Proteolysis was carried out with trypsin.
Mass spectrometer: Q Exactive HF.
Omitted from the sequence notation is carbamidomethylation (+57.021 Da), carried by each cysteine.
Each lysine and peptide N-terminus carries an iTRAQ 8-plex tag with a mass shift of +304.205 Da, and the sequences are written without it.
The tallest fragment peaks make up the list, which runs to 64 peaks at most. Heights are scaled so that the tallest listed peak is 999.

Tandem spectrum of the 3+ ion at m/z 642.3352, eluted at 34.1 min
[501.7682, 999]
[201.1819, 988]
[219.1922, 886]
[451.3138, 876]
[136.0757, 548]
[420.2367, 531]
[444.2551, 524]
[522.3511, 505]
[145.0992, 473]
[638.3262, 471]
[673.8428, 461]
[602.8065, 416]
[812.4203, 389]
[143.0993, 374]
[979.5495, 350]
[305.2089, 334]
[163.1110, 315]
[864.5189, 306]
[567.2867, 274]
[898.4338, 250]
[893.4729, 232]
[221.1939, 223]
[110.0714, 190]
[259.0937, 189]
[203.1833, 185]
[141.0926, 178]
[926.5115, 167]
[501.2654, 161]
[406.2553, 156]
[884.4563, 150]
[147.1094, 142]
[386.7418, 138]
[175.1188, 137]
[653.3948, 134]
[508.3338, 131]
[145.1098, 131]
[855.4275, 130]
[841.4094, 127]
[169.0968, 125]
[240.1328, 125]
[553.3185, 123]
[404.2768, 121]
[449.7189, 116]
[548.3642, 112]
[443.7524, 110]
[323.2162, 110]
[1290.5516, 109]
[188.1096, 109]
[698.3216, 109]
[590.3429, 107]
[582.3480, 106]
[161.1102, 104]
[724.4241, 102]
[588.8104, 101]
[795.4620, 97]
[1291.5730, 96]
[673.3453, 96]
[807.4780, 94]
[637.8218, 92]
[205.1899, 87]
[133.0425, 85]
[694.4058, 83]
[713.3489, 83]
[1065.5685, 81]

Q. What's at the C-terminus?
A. K, lysine.

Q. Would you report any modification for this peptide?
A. None to report.

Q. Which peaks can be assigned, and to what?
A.
  451.3138 y1
  522.3511 y2
  807.4780 y5
  406.2553 b1
  553.3185 b2
  713.3489 b3
  841.4094 b4
  898.4338 b5
  1290.5516 b9
  133.0425 Imm-C(cam)
  136.0757 Imm-Y
  305.2089 whole tag

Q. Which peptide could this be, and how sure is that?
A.
1. TFCQGYGGDLAK: high

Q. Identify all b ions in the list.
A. b1, b2, b3, b4, b5 and b9.